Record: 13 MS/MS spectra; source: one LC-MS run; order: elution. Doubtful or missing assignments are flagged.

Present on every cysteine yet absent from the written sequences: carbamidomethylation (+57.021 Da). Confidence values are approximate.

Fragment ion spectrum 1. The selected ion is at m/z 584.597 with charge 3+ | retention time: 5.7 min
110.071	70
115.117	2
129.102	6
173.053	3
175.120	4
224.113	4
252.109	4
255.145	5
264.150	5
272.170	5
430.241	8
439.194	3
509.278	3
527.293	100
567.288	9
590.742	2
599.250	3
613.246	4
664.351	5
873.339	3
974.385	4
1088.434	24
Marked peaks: y(1) (175.120), y(2) (272.170), y(4) (430.241), y(5) (527.293), y(5)^2+ (264.150), y(6) (664.351), b(2) (173.053), b(11) (873.339), b(12) (974.385), b(13) (1088.434), b(14)^2+ (613.246), y(2)-17 (255.145), y(5)-18 (509.278), int(NH-28) (224.113), int(NH) (252.109), imm(H) (110.071)
Match: GDDGRGGGSGGTNHPSAPR
Est. probability: 0.90
Could also be: none close
Elemental formula: C67H106N28O28
Backbone bonds with an ion: 8 of 18
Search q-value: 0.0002

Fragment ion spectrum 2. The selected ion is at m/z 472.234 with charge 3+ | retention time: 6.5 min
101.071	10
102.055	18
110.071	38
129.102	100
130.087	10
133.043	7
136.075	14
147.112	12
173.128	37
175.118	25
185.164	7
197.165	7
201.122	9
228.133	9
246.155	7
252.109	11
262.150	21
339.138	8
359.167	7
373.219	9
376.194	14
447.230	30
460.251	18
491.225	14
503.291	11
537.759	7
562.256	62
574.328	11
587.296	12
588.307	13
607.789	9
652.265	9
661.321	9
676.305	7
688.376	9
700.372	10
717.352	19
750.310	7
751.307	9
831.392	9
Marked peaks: y(1) (147.112), y(4) (491.225), y(6) (676.305), y(10)^2+ (607.789), b(2) (201.122), y(1)-18 (129.102), y(1)-17 (130.087), a(2) (173.128), imm(Q) (101.071), imm(H) (110.071), imm(C(cam)) (133.043)
Match: TVKICHGQPCSK
Est. probability: 0.90
Could also be: none close
Elemental formula: C58H99N19O18S2
Backbone bonds with an ion: 4 of 11
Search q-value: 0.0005

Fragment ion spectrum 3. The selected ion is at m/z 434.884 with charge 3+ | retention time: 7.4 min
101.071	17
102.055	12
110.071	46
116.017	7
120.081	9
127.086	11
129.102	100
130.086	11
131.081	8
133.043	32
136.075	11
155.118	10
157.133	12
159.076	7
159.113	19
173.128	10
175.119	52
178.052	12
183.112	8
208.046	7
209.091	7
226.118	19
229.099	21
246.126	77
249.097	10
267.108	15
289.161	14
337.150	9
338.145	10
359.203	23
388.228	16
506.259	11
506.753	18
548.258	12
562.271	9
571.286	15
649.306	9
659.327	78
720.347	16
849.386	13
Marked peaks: y(1) (175.119), y(4) (562.271), y(5) (659.327), y(8)-17^2+ (506.753), a(1) (133.043), a(2) (246.126), imm(Q) (101.071)
Match: CLQNKPQMQR
Est. probability: 0.90
Could also be: none close
Elemental formula: C52H91N19O16S2
Backbone bonds with an ion: 3 of 9
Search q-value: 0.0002
Probably mixed in: LAEHEATCVNR (3+), giving y(2) (289.161), y(3) (388.228), y(4) (548.258), y(5) (649.306), y(6) (720.347), y(7) (849.386)

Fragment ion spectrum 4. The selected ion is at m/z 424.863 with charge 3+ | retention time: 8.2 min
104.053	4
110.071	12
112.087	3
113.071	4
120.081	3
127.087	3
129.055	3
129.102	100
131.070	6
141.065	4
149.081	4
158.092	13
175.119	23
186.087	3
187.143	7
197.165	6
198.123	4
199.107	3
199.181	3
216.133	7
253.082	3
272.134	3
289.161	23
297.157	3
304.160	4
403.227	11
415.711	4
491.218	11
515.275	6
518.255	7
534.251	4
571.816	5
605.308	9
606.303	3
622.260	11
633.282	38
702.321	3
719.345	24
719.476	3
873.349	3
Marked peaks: y(1) (175.119), y(2) (289.161), y(4) (491.218), y(5) (622.260), y(7) (873.349), b(2) (186.087), y(2)-17 (272.134), a(2) (158.092), imm(M) (104.053), imm(H) (110.071), imm(R-17) (112.087)
Match: NATLNHMSDNR
Est. probability: 0.99
Could also be: none close
Elemental formula: C49H81N19O19S
Backbone bonds with an ion: 6 of 10
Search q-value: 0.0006

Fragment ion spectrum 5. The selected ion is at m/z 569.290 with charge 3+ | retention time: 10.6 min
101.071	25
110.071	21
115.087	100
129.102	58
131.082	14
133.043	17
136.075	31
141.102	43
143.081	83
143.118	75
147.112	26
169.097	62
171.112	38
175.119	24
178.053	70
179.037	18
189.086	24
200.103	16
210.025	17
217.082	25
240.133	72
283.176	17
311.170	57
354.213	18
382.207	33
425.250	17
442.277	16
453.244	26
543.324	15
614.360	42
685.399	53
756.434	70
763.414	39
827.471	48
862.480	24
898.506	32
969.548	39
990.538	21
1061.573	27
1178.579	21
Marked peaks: y(1) (147.112), y(6) (763.414), y(6)^2+ (382.207), y(7) (862.480), y(8) (990.538), y(9) (1061.573), b(2) (143.081), y(1)-18 (129.102), a(2) (115.087), imm(Q) (101.071), imm(C(cam)) (133.043)
Match: AASESAQAQVCTNIKK
Est. probability: 0.90
Could also be: none close
Elemental formula: C69H120N22O26S
Backbone bonds with an ion: 6 of 15
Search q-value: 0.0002

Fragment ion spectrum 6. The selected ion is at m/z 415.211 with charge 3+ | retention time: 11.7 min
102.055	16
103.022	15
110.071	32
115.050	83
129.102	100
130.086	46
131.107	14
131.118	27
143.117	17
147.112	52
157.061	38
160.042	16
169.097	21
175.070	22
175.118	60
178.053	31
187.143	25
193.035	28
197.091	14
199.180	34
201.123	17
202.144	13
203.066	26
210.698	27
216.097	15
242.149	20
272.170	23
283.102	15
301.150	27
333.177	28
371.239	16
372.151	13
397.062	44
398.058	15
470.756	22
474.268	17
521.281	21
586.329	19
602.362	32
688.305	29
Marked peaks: y(1) (175.118), y(2) (272.170), y(3) (371.239), y(7)^2+ (470.756), y(8)^2+ (521.281), b(2) (203.066), a(2) (175.070), imm(E) (102.055), imm(H) (110.071)
Match: SDTHRFEVPR
Est. probability: 0.99
Could also be: none close
Elemental formula: C53H82N18O17
Backbone bonds with an ion: 5 of 9
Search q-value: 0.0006

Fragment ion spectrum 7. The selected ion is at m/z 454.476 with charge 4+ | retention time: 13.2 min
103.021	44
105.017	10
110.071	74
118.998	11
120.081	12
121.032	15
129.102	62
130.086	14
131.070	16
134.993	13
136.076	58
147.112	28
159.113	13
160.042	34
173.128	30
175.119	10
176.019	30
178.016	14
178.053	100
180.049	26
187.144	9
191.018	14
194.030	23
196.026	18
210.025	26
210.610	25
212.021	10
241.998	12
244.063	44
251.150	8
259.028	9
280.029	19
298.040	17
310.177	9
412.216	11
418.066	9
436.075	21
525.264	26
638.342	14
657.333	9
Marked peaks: y(1) (147.112), y(2) (310.177), y(4) (525.264), y(5) (638.342), y(1)-18 (129.102), y(1)-17 (130.086), imm(H) (110.071), imm(F) (120.081), imm(Y) (136.076)
Match: KYNRDFESHITNYK
Est. probability: 0.90
Could also be: none close
Elemental formula: C81H119N23O25
Backbone bonds with an ion: 4 of 13
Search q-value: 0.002

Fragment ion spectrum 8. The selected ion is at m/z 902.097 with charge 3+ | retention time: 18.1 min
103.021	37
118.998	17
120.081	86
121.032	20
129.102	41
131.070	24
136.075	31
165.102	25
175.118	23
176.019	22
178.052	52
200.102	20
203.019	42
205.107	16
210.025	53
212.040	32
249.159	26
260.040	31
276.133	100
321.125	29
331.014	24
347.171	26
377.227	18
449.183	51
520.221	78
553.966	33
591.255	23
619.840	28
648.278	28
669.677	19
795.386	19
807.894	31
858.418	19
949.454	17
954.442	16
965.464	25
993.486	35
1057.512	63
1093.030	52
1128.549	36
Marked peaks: y(1) (175.118), y(10) (965.464), y(16)^2+ (807.894), y(17)^2+ (858.418), y(20)^2+ (993.486), y(22)^2+ (1057.512), y(23)^2+ (1093.030), y(24)^2+ (1128.549), y(25)^3+ (795.386), b(2) (321.125), b(3) (449.183), b(4) (520.221), b(5) (591.255), b(6) (648.278), y(19)-17^2+ (949.454), int(QA) (200.102), int(FQ) (276.133), int(FQA) (347.171), imm(F) (120.081)
Match: [Acetyl]-MFQAAGAAQATPSHEAKGSSGSSTVQR
Est. probability: 0.90
Could also be: none close
Elemental formula: C111H178N36O41S
Backbone bonds with an ion: 10 of 26
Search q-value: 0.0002

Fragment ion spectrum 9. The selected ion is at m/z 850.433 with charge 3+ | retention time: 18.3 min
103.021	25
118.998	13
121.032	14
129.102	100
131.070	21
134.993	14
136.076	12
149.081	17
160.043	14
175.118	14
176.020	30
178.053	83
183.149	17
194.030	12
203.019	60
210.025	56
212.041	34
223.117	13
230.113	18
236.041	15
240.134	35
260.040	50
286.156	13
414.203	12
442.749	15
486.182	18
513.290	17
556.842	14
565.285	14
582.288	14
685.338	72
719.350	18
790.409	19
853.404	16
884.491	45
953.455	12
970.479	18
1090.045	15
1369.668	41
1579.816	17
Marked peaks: y(1) (175.118), y(7) (884.491), y(7)^2+ (442.749), y(12) (1369.668), y(12)^2+ (685.338), y(14) (1579.816), y(14)^2+ (790.409), y(20)^2+ (1090.045), b(9) (970.479), b(8)-18 (853.404), b(9)-17 (953.455), int(PGSED) (486.182)
Match: [Acetyl]-AEKPTNTSVPIPGSEDPQKENIR
Est. probability: 0.60
Could also be: none close

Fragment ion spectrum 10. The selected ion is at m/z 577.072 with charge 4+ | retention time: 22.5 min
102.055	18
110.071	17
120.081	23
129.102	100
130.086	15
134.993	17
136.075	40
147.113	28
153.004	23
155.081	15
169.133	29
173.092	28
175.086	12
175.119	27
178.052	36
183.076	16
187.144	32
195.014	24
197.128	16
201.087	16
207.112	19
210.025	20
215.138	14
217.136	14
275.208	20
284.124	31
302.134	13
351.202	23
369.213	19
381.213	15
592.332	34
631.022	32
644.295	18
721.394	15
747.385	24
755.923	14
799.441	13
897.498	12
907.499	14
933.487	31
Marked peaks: y(1) (147.113), y(2) (275.208), y(6) (747.385), y(8) (933.487), y(14)^2+ (755.923), y(15)^2+ (799.441), y(17)^2+ (897.498), y(18)^3+ (631.022), b(2) (201.087), b(3) (302.134), y(1)-18 (129.102), y(1)-17 (130.086), b(2)-18 (183.076), b(3)-18 (284.124), a(1) (102.055), a(2) (173.092), int(PPVS) (381.213)
Match: EATLPPVSPPKAALSVDEVEKK
Est. probability: 0.90
Could also be: none close
Elemental formula: C103H173N25O34
Backbone bonds with an ion: 10 of 21
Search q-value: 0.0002

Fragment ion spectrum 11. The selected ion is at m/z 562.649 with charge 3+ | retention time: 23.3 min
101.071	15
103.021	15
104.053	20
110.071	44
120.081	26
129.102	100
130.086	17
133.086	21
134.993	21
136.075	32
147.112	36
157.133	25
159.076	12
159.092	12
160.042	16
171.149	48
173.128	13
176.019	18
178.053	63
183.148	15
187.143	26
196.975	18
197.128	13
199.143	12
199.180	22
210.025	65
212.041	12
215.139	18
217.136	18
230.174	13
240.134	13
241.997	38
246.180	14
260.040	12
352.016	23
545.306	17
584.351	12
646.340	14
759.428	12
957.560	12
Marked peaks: y(1) (147.112), y(2) (246.180), y(6) (646.340), y(7) (759.428), y(9) (957.560), b(2) (215.139), y(1)-18 (129.102), y(1)-17 (130.086), b(2)-18 (197.128), a(2) (187.143)
Match: LTAADEKVVLAAEEVK
Est. probability: 0.90
Could also be: none close
Elemental formula: C74H128N18O26
Backbone bonds with an ion: 6 of 15
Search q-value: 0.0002

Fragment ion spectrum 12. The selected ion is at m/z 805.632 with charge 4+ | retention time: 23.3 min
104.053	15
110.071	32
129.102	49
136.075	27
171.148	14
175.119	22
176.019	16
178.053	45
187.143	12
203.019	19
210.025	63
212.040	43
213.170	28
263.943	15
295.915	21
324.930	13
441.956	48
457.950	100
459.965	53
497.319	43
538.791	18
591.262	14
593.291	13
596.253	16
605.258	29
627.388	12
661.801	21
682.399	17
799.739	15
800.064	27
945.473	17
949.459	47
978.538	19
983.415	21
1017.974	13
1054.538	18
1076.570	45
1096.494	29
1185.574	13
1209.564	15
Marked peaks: y(1) (175.119), y(4) (497.319), y(7) (682.399), y(12) (1054.538), y(13) (1185.574), y(13)^2+ (593.291), y(21)^2+ (949.459), b(10)^2+ (605.258), b(11)^2+ (661.801), b(19)^2+ (1017.974), b(10)-18^2+ (596.253), imm(M) (104.053), imm(H) (110.071)
Match: MCSLHDQLSHLPLEGSTGAMGGGSNGGAPPKR
Est. probability: 0.60
Could also be: none close

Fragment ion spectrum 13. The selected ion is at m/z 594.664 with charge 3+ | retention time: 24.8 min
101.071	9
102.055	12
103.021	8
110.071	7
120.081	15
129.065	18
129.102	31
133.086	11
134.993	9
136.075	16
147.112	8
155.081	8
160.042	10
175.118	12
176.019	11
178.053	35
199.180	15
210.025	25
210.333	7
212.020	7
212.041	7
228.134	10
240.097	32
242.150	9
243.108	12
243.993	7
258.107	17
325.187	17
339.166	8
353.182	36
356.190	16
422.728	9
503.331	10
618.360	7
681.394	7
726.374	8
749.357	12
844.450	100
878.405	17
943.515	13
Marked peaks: y(1) (175.118), y(4) (503.331), y(5) (618.360), y(7) (844.450), y(7)^2+ (422.728), y(8) (943.515), b(2) (258.107), b(6) (726.374), b(2)-18 (240.097), b(3)-18 (353.182), a(1) (102.055), int(NL) (228.134), int(QL) (242.150), int(QN) (243.108), int(IQN) (356.190), imm(Q) (101.071)
Match: EQLIQNLVPEDKLSR
Est. probability: 0.99
Could also be: none close
Elemental formula: C77H132N22O26
Backbone bonds with an ion: 7 of 14
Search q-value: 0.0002

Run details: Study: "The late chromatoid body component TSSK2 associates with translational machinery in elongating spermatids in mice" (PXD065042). Organism(s): Mus musculus. The study asks what the late chromatoid body does in elongating mouse spermatids, by identifying proteins that interact with its marker kinase TSSK2. TSSK2 complexes were immunoprecipitated from adult mouse testis lysate in two replicates and compared with a control mouse IgG immunoprecipitation by LC-MS/MS. Conditions of this sample: strain: C57BL/6; material: testis lysate; treatment: anti-TSSK2 immunoprecipitation; extract: co-immunoprecipitation on Protein G beads. Digest: trypsin. Measured on Q Exactive HF (HCD).